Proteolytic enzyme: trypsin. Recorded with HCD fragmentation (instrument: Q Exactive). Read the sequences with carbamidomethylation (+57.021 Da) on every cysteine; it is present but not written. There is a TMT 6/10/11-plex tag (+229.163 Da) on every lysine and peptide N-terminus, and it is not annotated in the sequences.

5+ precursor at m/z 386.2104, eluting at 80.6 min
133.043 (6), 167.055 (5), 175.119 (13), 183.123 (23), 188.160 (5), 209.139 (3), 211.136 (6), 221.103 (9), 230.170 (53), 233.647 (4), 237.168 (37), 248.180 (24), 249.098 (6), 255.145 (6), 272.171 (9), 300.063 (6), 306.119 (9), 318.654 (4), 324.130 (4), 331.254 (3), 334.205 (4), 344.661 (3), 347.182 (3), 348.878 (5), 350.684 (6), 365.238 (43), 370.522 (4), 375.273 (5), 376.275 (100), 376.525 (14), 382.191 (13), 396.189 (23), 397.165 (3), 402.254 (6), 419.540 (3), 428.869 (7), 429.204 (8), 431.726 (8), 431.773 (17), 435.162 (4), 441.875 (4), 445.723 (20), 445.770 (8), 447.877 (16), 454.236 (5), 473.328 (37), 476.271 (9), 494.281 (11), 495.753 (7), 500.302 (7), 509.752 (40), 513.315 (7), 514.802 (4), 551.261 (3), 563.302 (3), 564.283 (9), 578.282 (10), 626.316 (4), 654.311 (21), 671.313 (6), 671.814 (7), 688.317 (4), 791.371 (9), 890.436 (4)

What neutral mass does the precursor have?
Result 1926.016 Da; calc: (m/z − 1.00728) × 5.

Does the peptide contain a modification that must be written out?
None to report.

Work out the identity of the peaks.
y1 +K at 376.275; y2 +P at 473.328; y2^2+ at 237.168; b2 +YT at 494.281; b3 +C at 654.311; b4 +H at 791.371; b4^2+ at 396.189; b5 +V at 890.436; b5^2+ at 445.723; b6^2+ +Q at 509.752; b7^2+ +H at 578.282; b8^3+ +E at 428.869; b9^2+ +G at 671.313; b9^3+ at 447.877; b2-18 at 476.271; a1 at 365.238; a3 at 626.316; int. HEG-18 at 306.119; int. HEG at 324.130; int. CHV at 397.165; Imm-C(cam) at 133.043; intact tag at 230.170; b8^3+ isotope at 429.204; b9^2+ isotope at 671.814

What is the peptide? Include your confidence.
YTCHVQHEGLPK
Posterior probability: 0.99
Lower-ranked matches: none

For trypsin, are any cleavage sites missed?
No site was missed.

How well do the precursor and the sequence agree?
Taking 386.2110 as the calculated m/z, the error equals -1.6 ppm.

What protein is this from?
HLA class I histocompatibility antigen, A alpha chain (HLA-A, P04439), residues 281 to 292; number of other genes with the same peptide: 1.

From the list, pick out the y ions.
y1 and y2.